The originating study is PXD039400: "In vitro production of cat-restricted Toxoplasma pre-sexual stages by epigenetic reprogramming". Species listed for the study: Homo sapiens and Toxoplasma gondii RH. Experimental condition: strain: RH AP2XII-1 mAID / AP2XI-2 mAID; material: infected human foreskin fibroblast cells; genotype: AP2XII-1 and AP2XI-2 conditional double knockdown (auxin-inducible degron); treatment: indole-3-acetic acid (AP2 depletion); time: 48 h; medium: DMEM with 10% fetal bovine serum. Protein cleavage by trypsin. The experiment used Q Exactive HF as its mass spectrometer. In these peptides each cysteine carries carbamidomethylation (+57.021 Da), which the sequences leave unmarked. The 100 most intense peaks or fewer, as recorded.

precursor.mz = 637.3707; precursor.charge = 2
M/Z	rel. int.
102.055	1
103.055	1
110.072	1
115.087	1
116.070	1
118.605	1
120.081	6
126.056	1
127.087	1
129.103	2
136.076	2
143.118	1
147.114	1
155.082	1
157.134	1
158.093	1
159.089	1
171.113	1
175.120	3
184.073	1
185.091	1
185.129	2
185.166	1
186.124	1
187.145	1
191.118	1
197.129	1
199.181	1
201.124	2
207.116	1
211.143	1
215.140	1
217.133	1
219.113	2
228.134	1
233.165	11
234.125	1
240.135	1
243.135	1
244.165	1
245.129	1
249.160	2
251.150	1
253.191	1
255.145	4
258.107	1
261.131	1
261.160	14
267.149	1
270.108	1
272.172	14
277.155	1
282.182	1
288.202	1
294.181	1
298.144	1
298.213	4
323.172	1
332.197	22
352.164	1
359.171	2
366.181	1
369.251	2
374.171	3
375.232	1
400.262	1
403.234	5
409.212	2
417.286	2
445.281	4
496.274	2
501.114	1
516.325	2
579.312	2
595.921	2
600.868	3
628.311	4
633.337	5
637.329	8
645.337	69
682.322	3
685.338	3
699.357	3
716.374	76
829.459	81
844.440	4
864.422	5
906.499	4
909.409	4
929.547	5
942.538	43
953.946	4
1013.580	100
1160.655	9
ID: IFALLAPFEPR (99%)
PTMs: none; Elemental formula: C63H96N14O14; Explained intensity: 82%; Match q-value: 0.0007; Protein: Adaptin n terminal region domain-containing protein (BN1205_093510, B6KA26); Taxon: Toxoplasma gondii; Measured neutral mass: 1272.727 Da; Order not fixed by the main ion series: P7-E9
Annotation:
  102.055 Imm-E
  120.081 Imm-F
  157.134 internal AL-CO
  158.093 y1-NH3
  175.120 y1
  185.129 internal AL
  191.118 internal FA-CO
  217.133 internal PF-CO
  219.113 internal FA
  233.165 a2
  245.129 internal PF
  255.145 y2-NH3
  261.160 b2
  272.172 y2
  282.182 internal LAP
  298.213 internal ALL
  323.172 y5++
  332.197 b3
  369.251 internal ALLA
  374.171 internal PFE
  417.286 a4
  445.281 b4
  628.311 y5-NH3
  645.337 y5
  716.374 y6
  829.459 y7
  942.538 y8
  1013.580 y9
  1160.655 y10